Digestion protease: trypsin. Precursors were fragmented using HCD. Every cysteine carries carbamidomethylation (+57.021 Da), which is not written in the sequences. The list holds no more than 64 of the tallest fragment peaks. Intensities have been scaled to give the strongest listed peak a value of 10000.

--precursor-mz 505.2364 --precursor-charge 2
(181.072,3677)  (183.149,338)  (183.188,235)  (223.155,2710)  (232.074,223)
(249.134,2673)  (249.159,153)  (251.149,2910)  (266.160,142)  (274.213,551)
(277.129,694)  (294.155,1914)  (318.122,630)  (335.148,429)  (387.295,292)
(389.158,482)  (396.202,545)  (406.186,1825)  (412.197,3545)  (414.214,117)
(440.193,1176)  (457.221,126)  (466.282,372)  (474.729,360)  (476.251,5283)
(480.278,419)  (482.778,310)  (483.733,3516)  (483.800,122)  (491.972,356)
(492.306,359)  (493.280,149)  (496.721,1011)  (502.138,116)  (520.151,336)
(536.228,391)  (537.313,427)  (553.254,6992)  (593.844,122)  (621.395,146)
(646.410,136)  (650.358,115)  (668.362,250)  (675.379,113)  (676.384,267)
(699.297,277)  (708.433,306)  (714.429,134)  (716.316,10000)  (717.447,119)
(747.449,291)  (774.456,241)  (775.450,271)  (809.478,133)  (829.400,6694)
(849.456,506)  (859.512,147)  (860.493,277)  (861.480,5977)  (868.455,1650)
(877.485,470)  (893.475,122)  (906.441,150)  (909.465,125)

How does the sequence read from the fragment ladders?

The precursor ion (m/z 505.2364, charge 2+) has a neutral mass of 1008.458 Da.

Stepping through the y ions from the C-terminus, beginning from water plus a proton (19.018):
y2 335.148: +316.130 = tentatively C(+57.02) + R, order unknown
y3 406.186: +71.038 = A
y4 553.254: +147.068 = F
y5 716.316: +163.062 = Y
y6 829.400: +113.084 = L/I
Subtracting the last y ion from MH+: 180.07 = H with the terminal +43.01

b ions read from the N-terminal end; the starting point is a proton (1.007):
b1 181.072: +180.065 = H with the terminal +43.01
b2 294.155: +113.083 = L/I
b3 457.221: +163.066 = Y

Sequence with mass gaps: (carb)-HLYFA[316.130 Da]. L is written for L/I.

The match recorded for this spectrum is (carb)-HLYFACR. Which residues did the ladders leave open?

The gap of 316.130 is C(cam)R, calculated 316.132.
The peptide's calculated mass is 1008.460 Da.

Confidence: confident
Labelled peaks:
- 335.15: y2
- 406.19: y3
- 553.25: y4
- 277.13: y4²⁺
- 716.32: y5
- 829.40: y6
- 181.07: b1
- 294.16: b2
- 457.22: b3
- 318.12: y2-NH3
- 389.16: y3-NH3
- 536.23: y4-NH3
- 266.16: a2
- 496.72: precursor-NH3²⁺
- 232.07: internal AC